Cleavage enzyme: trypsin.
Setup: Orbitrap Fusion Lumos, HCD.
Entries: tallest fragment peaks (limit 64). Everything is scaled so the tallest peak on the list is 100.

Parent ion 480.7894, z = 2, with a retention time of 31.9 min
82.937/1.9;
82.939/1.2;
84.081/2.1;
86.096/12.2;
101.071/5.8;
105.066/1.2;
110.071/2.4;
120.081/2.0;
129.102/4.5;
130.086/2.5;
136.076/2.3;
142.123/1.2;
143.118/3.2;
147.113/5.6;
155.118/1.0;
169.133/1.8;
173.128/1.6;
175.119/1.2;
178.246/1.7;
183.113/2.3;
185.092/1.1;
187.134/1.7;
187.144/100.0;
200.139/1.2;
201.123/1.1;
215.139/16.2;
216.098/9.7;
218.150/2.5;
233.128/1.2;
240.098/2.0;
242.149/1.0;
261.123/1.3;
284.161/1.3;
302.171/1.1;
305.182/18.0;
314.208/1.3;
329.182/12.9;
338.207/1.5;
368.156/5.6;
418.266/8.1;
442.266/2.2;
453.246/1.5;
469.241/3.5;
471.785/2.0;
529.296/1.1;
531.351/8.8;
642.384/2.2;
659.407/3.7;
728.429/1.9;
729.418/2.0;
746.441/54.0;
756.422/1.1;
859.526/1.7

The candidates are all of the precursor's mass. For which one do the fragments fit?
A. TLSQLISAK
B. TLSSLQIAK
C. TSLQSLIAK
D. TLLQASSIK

Answer: A (TLSQLISAK).

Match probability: 0.99
Matched peaks:
a2	187.144
y7	746.441
y3	305.182
b2	215.139
LSQ internal	329.182
imm(L/I)	86.096
SQ internal	216.098
y5	531.351
y4	418.266
imm(Q)	101.071
y1	147.113
y1-18	129.102
y6	659.407
y2	218.150
y1-17	130.086
LSQL internal	442.266
y6-17	642.384
imm(K-17)	84.081
y7-17	729.418
precursor-18(2+)	471.785
y7-18	728.429
y8	859.526
LIS internal	314.208
b3-18	284.161
y2-18	200.139
y2-17	201.123
b3	302.171
QL internal	242.149